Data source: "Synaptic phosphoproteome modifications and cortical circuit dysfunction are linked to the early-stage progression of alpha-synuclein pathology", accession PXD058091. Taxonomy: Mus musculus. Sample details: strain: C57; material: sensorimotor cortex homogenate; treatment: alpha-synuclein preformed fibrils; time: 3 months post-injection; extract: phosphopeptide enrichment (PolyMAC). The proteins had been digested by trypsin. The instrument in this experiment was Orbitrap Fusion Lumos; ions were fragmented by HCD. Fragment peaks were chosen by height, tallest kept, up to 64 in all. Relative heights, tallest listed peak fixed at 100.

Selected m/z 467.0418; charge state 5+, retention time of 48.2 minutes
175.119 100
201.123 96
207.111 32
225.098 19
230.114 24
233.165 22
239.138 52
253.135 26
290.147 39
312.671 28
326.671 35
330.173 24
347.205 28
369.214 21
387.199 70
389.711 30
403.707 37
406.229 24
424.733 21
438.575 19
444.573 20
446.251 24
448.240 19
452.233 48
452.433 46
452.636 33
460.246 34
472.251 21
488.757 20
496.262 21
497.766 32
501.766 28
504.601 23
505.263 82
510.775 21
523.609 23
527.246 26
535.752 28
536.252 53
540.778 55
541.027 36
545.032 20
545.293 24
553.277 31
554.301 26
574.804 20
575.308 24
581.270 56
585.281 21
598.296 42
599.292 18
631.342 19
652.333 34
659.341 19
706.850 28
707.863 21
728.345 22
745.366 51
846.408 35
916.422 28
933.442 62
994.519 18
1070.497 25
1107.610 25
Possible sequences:
#1 GPGGRPHFLTQLHSTFQT[Dehydrated]PDR (prob. 0.90)
Error: +2.5 ppm
Taxon: Mus musculus
Measured neutral mass: 2330.173 Da
Stretches of unproven order: G1-H7, Q17-T18
Peaks accounted for:
175.119 100 y1
201.123 96 none
207.111 32 none
225.098 19 int. HS
230.114 24 int. TQ
233.165 22 none
239.138 52 none
253.135 26 none
290.147 39 y2
312.671 28 none
326.671 35 none
330.173 24 b7²⁺
347.205 28 none
369.214 21 none
387.199 70 y3
389.711 30 none
403.707 37 b8²⁺
406.229 24 none
424.733 21 none
438.575 19 none
444.573 20 none
446.251 24 none
448.240 19 int. GRPH
452.233 48 y4-H2O
452.433 46 none
452.636 33 none
460.246 34 b9²⁺
472.251 21 none
488.757 20 none
496.262 21 none
497.766 32 none
501.766 28 b10-H2O²⁺
504.601 23 none
505.263 82 none
510.775 21 b10²⁺
523.609 23 none
527.246 26 y9-NH3²⁺
535.752 28 y9²⁺
536.252 53 none
540.778 55 none
541.027 36 none
545.032 20 none
545.293 24 none
553.277 31 none
554.301 26 none
574.804 20 b11²⁺
575.308 24 b11²⁺ isotope
581.270 56 y5-NH3
585.281 21 none
598.296 42 y5
599.292 18 none
631.342 19 b12²⁺
652.333 34 none
659.341 19 b7
706.850 28 y12²⁺
707.863 21 none
728.345 22 y6-NH3
745.366 51 y6
846.408 35 y7
916.422 28 y8-NH3
933.442 62 y8
994.519 18 none
1070.497 25 y9
1107.610 25 none